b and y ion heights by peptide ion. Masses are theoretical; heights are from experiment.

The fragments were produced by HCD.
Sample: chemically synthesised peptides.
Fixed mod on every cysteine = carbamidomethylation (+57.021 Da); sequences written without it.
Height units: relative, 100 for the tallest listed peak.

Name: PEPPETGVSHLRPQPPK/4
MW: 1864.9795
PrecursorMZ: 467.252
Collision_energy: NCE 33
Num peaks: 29
147.113 80 y1
171.113 8 y3 2+
227.103 100 b2
244.166 29 y2
324.155 59 b3
324.863 7 y8 3+
341.218 100 y3
353.873 13 y9 3+
405.903 8 y11 3+
418.261 16 y7 2+
421.208 25 b4
434.226 25 b12 3+
469.277 6 y4
486.791 32 y8 2+
514.951 60 y14 3+
530.307 74 y9 2+
547.302 90 y15 3+
550.251 16 b5
566.330 12 y5
579.841 21 y10 2+
590.316 7 y16 3+
608.352 56 y11 2+
650.836 52 b12 2+
658.875 78 y12 2+
722.431 9 y6
723.397 42 y13 2+
771.923 74 y14 2+
835.515 9 y7
1059.606 7 y9

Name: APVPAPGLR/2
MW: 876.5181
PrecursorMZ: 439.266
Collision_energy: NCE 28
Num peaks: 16
169.097 36 b2
175.119 1 y1
221.642 1 y4 2+
257.161 1 y5 2+
268.166 18 b3
305.687 22 y6 2+
345.224 1 y3
355.221 4 y7 2+
365.218 1 b4
403.748 3 y8 2+
436.255 1 b5
442.277 8 y4
513.314 3 y5
610.367 100 y6
709.436 10 y7
806.488 1 y8

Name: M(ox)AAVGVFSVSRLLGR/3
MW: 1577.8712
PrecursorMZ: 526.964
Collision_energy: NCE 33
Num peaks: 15
175.119 9 y1
219.080 32 b2
290.117 21 b3
389.185 2 b4
444.275 4 y8 2+
458.309 2 y4
517.809 18 y9 2+
567.343 9 y10 2+
595.854 100 y11 2+
645.388 85 y12 2+
680.907 92 y13 2+
701.442 1 y6
716.425 26 y14 2+
887.542 1 y8
1034.611 1 y9

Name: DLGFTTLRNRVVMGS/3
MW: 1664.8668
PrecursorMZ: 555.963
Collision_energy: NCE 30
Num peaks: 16
106.050 2 y1
163.071 1 y2
229.118 8 b2
286.140 2 b3
294.112 1 y3
452.748 3 b8 2+
534.256 1 b5
566.816 2 y10 2+
617.340 9 y11 2+
637.354 1 b11 2+
686.888 1 b12 2+
690.874 8 y12 2+
719.385 100 y13 2+
752.409 1 b13 2+
775.927 1 y14 2+
780.919 2 b14 2+

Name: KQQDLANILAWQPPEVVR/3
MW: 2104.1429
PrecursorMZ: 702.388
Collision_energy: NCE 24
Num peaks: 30
175.119 1 y1
274.187 1 y2
300.179 2 y5 2+
348.706 26 y6 2+
399.709 3 b7 2+
412.735 1 y7 2+
456.251 12 b8 2+
500.246 1 b4
505.775 5 y8 2+
512.793 10 b9 2+
541.293 1 y9 2+
548.311 12 b10 2+
597.835 1 y10 2+
599.351 5 y5
613.330 3 b5
641.351 11 b11 2+
684.367 4 b6
696.404 100 y6
705.380 10 b12 2+
753.907 1 b13 2+
798.410 9 b7
824.462 16 y7
911.495 13 b8
1010.542 11 y8
1024.579 10 b9
1081.579 9 y9
1095.616 27 b10
1194.663 1 y10
1281.695 3 b11
1409.754 5 b12

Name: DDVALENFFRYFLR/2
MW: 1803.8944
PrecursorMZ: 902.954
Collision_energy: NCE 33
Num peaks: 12
175.119 25 y1
330.130 19 b3
401.167 19 b4
581.811 30 y8 2+
646.333 10 y9 2+
702.875 10 y10 2+
738.393 9 y11 2+
787.928 100 y12 2+
845.441 54 y13 2+
901.504 10 y6
1162.616 8 y8
1630.790 12 b13

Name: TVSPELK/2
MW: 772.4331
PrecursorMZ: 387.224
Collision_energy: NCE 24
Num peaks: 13
147.113 2 y1
201.123 26 b2
243.650 1 y4 2+
260.197 11 y2
287.166 2 y5 2+
288.155 3 b3
336.700 1 y6 2+
389.239 2 y3
486.292 12 y4
514.251 1 b5
573.324 100 y5
627.335 1 b6
672.393 6 y6

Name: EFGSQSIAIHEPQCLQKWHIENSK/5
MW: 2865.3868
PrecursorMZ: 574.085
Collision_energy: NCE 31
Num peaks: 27
147.113 37 y1
234.145 15 y2
277.118 12 b2
348.188 25 y3
364.190 9 y6 2+
457.230 18 y7 2+
477.230 39 y4
521.277 11 y8 2+
556.616 34 y13 3+
585.307 15 y9 2+
590.314 39 y5
641.849 22 y10 2+
645.316 98 y15 3+
683.011 30 y16 3+
706.690 95 y17 3+
712.844 12 b13 2+
721.864 28 y11 2+
727.373 39 y6
744.385 35 y18 3+
773.395 45 y19 3+
834.420 100 y13 2+
898.941 20 y14 2+
913.453 29 y7
967.471 37 y15 2+
1024.013 9 y16 2+
1041.548 11 y8
1169.606 6 y9

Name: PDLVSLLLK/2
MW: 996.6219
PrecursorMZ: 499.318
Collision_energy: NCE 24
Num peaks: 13
147.113 30 y1
213.087 88 b2
260.197 15 y2
326.171 56 b3
373.281 11 y3
425.239 25 b4
486.365 9 y4
573.397 64 y5
625.356 7 b6
672.465 73 y6
738.440 14 b7
785.549 100 y7
900.576 95 y8

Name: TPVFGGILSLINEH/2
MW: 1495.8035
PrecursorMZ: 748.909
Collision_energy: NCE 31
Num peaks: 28
156.077 78 y1
199.108 67 b2
285.119 17 y2
298.176 100 b3
399.162 58 y3
413.227 1 y7 2+
445.245 32 b4
502.266 8 b5
512.246 31 y4
559.287 11 b6
600.325 3 y11 2+
625.330 16 y5
649.859 1 y12 2+
672.372 18 b7
698.385 20 y13 2+
712.362 43 y6
785.456 9 b8
825.446 40 y7
872.488 3 b9
938.531 10 y8
985.572 4 b10
995.552 20 y9
1052.573 54 y10
1098.656 3 b11
1199.642 57 y11
1212.699 1 b12
1298.710 16 y12
1341.741 2 b13

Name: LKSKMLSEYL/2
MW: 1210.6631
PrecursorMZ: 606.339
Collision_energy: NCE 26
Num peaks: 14
132.102 21 y1
242.186 29 b2
295.165 76 y2
511.240 5 y4
540.792 73 b9 2+
549.797 34 y9 2+
588.354 6 b5
701.438 31 b6
788.470 10 b7
883.459 12 y7
917.512 86 b8
970.491 100 y8
1080.576 38 b9
1098.586 11 y9

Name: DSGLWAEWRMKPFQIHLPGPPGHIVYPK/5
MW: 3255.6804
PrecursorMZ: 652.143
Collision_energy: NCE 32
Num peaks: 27
147.113 15 y1
203.066 32 b2
244.166 75 y2
260.088 40 b3
373.172 19 b4
378.724 12 y6 2+
387.885 9 y11 3+
407.229 26 y3
407.235 26 y7 2+
455.761 8 y8 2+
471.266 4 y13 3+
504.287 64 y9 2+
506.297 14 y4
532.798 11 y10 2+
551.259 11 b9 2+
559.251 5 b5
581.324 100 y11 2+
619.381 15 y5
633.021 10 y17 3+
637.866 13 y12 2+
699.356 10 b17 3+
900.501 10 y16 2+
910.515 31 y8
949.028 8 y17 2+
1007.567 6 y9
1064.589 7 y10
1161.641 28 y11